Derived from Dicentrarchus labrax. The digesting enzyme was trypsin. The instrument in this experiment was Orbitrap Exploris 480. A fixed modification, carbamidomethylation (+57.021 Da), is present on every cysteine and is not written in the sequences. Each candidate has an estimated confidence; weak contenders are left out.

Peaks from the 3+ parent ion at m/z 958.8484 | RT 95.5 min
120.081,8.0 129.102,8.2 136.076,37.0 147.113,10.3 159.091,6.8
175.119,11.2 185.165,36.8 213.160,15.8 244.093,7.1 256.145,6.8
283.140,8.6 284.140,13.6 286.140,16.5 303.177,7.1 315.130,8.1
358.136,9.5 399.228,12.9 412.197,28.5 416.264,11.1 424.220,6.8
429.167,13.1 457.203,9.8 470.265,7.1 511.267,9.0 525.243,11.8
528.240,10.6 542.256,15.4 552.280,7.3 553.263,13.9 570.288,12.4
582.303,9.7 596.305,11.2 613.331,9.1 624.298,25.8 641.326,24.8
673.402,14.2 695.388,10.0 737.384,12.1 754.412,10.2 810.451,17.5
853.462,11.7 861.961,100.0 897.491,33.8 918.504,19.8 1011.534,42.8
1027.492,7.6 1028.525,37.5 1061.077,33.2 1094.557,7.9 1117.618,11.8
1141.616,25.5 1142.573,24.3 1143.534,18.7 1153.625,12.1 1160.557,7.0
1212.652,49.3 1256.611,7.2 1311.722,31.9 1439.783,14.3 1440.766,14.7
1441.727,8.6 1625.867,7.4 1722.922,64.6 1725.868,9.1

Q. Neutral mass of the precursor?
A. 2873.523 Da, from (m/z − 1.00728) × 3.

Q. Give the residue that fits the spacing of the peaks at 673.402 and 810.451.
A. Observed 137.049, residue mass 137.059, matched to histidine (H).

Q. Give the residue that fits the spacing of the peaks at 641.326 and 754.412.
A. Measured gap 113.086 versus residue mass 113.084: a match to leucine or isoleucine (L/I).

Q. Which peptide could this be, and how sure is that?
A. IVGGNEAIVGEIPWQVALMSHSAVLQR
Confidence: almost certain
Alternative assignments: none found

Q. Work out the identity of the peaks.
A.
159.091,immonium W
175.119,y1
185.165,a2
213.160,b2
244.093,NE internal
256.145,PW-CO internal
284.140,PW internal
286.140,VGE internal
303.177,y2
315.130,NEA internal
358.136,GGNE internal
399.228,IVGE internal
412.197,PWQ internal
416.264,y3
424.220,b5-NH3
511.267,PWQV internal
552.280,b6-H2O
553.263,b6-NH3
570.288,b6
582.303,PWQVA internal
613.331,a7
624.298,b7-NH3
641.326,b7
673.402,y6
695.388,PWQVAL internal
737.384,b8-NH3
754.412,b8
810.451,y7
861.961,y15 2+
897.491,y8
918.504,y16 2+
1011.534,y18 2+
1028.525,y9
1061.077,y19 2+
1117.618,y20 2+
1141.616,y10
1212.652,y11
1311.722,y12
1439.783,y13
1625.867,y14
1722.922,y15

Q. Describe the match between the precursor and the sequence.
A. The calculated m/z comes out at 958.8480, for an error of +0.4 ppm.